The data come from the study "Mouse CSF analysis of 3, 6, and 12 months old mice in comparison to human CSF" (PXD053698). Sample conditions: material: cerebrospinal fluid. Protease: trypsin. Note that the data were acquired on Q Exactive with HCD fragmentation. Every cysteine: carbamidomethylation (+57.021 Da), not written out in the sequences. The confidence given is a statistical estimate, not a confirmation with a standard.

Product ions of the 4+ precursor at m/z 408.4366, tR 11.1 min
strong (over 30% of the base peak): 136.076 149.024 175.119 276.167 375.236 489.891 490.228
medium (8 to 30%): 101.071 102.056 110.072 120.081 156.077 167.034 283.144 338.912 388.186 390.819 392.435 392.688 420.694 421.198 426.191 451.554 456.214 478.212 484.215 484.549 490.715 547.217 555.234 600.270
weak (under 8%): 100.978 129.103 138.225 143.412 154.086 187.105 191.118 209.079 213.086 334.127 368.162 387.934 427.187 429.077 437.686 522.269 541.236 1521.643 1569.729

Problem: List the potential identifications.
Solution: VDNRDHNEEM(ox)VTR
Assignment confidence: firm, 99%

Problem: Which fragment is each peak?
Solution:
276.167 → y_2
375.236 → y_3
175.119 → y_1
392.435 → p-64^4
555.234 → b_9^2
490.715 → b_8^2
392.688 → p-64^4 iso1
110.072 → immonium H
426.191 → b_7^2
102.056 → immonium E
600.270 → b_5
522.269 → y_4
187.105 → a_2

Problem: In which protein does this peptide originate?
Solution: Secretogranin-1 (Chgb, P16014, Mus musculus), residues 23 to 35.

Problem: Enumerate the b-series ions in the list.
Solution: b5, b7, b8 and b9.

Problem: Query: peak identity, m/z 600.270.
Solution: That peak, m/z 600.270, is b_5: the first 5 residues (VDNRD), charge 1+.